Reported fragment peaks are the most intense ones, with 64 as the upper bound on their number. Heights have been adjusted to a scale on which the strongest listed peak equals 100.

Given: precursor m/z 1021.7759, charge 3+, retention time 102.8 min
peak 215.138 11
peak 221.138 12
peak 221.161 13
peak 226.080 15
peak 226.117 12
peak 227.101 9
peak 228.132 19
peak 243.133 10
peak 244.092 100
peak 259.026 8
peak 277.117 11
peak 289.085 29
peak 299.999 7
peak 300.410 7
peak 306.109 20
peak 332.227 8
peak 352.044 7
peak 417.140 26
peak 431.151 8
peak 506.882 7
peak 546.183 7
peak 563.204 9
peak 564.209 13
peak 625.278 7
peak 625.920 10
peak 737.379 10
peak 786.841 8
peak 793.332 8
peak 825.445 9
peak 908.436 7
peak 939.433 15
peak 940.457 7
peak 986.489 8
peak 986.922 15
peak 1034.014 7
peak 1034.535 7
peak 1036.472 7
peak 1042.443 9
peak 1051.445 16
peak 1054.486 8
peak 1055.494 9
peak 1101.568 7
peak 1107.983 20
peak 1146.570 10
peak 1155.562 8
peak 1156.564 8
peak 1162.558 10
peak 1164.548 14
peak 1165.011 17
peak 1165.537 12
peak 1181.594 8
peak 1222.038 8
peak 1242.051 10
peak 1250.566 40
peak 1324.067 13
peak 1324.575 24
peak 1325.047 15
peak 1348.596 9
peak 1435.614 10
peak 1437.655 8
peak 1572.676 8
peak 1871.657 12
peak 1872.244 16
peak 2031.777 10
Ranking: {"(+42.01)-MDQFGDILEGEVDHSFFDSDFEEGKK": "99%"}
Molecular formula: C135H191N31O49S
Monoisotopic mass: 3062.3128 Da
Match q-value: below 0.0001
Protein's organism: Homo sapiens
Precursor neutral mass: 3062.306 Da
Fragment assignments:
1250.566,y22^2
289.085,b2
417.140,b3
1324.575,y23^2 13C
1107.983,y19^2
1051.445,y18^2
939.433,y8
986.922,y17^2
1164.548,y20^2
564.209,b4
1324.067,y23^2
1435.614,y12
1242.051,y22-NH3^2
737.379,y6
1348.596,y11
1042.443,y18-H2O^2
332.227,y3
786.841,y13^2
1222.038,y21^2
1572.676,y13

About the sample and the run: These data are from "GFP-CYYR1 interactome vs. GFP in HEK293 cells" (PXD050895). The sample was prepared from Homo sapiens. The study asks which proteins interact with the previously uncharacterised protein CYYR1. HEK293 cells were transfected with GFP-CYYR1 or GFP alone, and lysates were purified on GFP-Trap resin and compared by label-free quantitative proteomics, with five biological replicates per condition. Sample conditions: strain: HEK293; material: cell lysate; extract: GFP-Trap affinity pull-down. Proteolysis was carried out with trypsin. Spectra were recorded on Q Exactive HF-X using HCD fragmentation.